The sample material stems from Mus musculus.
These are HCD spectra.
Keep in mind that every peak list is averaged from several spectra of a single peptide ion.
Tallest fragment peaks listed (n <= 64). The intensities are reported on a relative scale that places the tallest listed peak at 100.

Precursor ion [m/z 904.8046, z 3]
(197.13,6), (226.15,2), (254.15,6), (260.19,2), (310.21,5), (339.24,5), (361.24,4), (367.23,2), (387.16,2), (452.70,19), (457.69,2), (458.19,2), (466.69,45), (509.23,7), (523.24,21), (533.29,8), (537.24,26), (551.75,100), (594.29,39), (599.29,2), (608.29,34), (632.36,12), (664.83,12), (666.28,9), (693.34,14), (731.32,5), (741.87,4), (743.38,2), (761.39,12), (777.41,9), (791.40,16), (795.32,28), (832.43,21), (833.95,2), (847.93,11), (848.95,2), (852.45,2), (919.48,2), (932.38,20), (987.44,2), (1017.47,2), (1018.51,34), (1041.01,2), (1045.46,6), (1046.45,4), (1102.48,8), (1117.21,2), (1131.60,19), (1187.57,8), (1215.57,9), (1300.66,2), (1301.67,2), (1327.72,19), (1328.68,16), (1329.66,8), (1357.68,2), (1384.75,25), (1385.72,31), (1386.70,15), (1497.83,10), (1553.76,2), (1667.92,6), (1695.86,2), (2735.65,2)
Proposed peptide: Q(-17.03)RGPDEEHLGILGPVIWAEVGDTIK
Posterior probability: 99%
Elemental formula: C122H190N32O38
Theoretical neutral mass: 2711.3919 Da
Cleavages seen: 18 of 24
Peaks accounted for:
| m/z | ion |
|---|---|
| 260.19 | y2 |
| 361.24 | y3 |
| 533.29 | y5 |
| 632.36 | y6 |
| 761.39 | y7 |
| 832.43 | y8 |
| 1018.51 | y9 |
| 1131.60 | y10 |
| 1327.72 | y12 |
| 1384.75 | y13 |
| 1497.83 | y14 |
| 1667.92 | y16 |
| 537.24 | b5 |
| 666.28 | b6 |
| 795.32 | b7 |
| 932.38 | b8 |
| 466.69 | b8++ |
| 1045.46 | b9 |
| 523.24 | b9++ |
| 1102.48 | b10 |
| 551.75 | b10++ |
| 1215.57 | b11 |
| 608.29 | b11++ |
| 664.83 | b12++ |
| 693.34 | b13++ |
| 741.87 | b14++ |
| 791.40 | b15++ |
| 847.93 | b16++ |
| 1041.01 | b19++ |
| 743.38 | y7-H2O |
| 457.69 | b8-H2O++ |
| 599.29 | b11-H2O++ |
| 1017.47 | a9 |
| 1187.57 | a11 |
| 197.13 | int(PV) |
| 254.15 | int(GPV) |
| 310.21 | int(PVI) |
| 367.23 | int(LGPV) |
| 387.16 | int(WAE) |
| 509.23 | int(EEHL) |
| 458.19 | b8-H2O++ isotope |
| 1046.45 | b9 isotope |